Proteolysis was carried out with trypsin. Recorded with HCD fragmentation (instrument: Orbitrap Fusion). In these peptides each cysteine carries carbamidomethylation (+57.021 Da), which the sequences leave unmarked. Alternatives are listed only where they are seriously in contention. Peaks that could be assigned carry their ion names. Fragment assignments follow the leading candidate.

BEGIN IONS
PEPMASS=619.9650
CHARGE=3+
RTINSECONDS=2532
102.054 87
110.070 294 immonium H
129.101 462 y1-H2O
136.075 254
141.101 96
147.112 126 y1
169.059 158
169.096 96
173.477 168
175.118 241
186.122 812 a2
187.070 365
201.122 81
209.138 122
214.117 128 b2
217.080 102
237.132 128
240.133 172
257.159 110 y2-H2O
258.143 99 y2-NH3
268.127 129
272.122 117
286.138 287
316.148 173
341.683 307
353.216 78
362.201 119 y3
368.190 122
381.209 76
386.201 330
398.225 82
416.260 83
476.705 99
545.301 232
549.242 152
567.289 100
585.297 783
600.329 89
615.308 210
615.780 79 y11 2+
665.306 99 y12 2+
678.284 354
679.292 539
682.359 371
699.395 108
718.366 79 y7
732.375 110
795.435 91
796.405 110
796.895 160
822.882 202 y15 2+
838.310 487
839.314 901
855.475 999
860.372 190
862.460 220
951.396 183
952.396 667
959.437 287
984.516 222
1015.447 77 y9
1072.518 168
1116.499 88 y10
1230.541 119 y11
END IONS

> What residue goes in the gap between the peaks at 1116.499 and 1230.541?
Taking the difference yields 114.042, in agreement with asparagine (N), residue mass 114.043.

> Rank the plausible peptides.
NVTDVVNTCHDAGISQK
Probability correct: 99%
Apparently also in the isolation window: EGVLCEENMR, 2+, precursor 618.77. Ions: y1 at 175.118, b2 at 187.070, b3 at 286.138, y4 at 549.242, y5 at 678.284, y6 at 838.310, y7 at 951.396